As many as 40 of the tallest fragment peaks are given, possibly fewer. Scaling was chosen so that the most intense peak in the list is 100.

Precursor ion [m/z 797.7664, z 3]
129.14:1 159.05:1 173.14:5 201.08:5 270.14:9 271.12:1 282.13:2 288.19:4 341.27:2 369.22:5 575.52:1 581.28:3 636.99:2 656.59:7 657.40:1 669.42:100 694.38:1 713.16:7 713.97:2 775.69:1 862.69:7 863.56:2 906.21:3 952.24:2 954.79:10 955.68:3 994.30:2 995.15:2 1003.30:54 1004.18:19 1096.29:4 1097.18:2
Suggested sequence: SISVPPSPSDIPPPGPPRPFPPR, probability 90%
Formula: C111H171N29O30
Calculated monoisotopic mass: 2390.2747 Da
Precursor error: +1.1 ppm
Intensity explained: 80%
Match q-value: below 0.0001
Protein: Pleckstrin homology domain-containing family A member 7 (Plekha7, Q3UIL6)
Neutral mass: 2390.277 Da
Annotated peaks:
y_19+++: 669.42
y_19++: 1003.30
y_18++: 954.79
b_3-H2O: 270.14
y_16++: 862.69
y_12++: 656.59
y_13++: 713.16
b_2: 201.08
a_2: 173.14
y_21++: 1096.29
b_3: 288.19
y_17++: 906.21
b_6: 581.28

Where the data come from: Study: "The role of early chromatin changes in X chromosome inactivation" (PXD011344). This sample is of Mus musculus origin. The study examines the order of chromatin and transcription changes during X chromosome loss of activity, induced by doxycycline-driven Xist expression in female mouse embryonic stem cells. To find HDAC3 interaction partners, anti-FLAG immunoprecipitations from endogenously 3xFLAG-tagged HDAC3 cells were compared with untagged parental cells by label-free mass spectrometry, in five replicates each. Recorded for this sample: strain: TX1072 female embryonic stem cell line or derived clone; material: embryonic stem cell nuclear extract; extract: anti-FLAG immunoprecipitation, on-bead digest. enzyme=trypsin. The spectra come from Orbitrap Fusion, and fragmentation was by HCD. Expect fragment mass errors of up to 0.5 m/z.